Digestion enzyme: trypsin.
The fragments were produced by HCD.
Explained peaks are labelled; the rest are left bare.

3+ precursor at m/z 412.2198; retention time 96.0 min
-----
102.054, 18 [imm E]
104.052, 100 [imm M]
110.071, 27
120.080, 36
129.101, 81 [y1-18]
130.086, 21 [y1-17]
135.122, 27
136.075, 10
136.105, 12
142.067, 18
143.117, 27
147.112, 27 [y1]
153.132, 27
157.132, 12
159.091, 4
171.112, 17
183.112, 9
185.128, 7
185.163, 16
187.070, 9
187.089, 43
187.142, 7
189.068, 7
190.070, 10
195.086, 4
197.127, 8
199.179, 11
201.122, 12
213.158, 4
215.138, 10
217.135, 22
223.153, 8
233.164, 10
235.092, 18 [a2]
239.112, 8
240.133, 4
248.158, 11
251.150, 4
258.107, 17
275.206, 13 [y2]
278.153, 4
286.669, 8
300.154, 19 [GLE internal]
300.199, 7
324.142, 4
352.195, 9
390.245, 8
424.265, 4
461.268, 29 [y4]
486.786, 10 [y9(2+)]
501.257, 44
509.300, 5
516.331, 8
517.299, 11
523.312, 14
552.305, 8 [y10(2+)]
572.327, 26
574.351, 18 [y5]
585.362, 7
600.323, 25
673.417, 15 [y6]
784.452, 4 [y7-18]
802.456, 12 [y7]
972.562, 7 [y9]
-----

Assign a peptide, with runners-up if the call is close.
MMGLEVLGEKK
How sure: almost certain

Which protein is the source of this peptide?
RNA cytosine C(5)-methyltransferase NSUN2 (NSUN2, Q08J23), residues 701 to 711.

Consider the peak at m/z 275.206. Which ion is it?
The ion observed at m/z 275.206 is y2. It represents the last 2 residues (KK), charge 1+.

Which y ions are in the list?
y1, y2, y4, y5, y6, y7, y9 and y10.